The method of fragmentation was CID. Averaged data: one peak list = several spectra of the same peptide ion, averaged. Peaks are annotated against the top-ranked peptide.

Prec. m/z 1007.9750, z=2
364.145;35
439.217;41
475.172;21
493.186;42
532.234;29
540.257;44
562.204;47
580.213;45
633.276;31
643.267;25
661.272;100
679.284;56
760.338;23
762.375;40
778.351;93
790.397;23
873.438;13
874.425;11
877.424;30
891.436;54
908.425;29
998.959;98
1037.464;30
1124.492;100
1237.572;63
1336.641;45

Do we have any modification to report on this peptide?
Yes. Present: carbamidomethylation on C10.

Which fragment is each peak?
y9	1124.492
b6-H2O	661.272
parent-H2O^2+	998.959
b7	778.351
y10	1237.572
b6	679.284
b8	891.436
b5-H2O	562.204
y11	1336.641
b5	580.213
y4	540.257
b4	493.186
y3	439.217
b3	364.145
y7	877.424
y8	1037.464
b7-H2O	760.338
y6	790.397
b4-H2O	475.172

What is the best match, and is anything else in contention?
1) EAYESVVLSC[+57.0215]SHLTYEK | 99%

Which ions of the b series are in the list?
b3, b4, b5, b6, b7 and b8.

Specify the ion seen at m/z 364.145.
The ion at m/z 364.145 is b3, corresponding to the first 3 residues (EAY), charge 1+.

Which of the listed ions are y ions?
y3, y4, y6, y7, y8, y9, y10 and y11.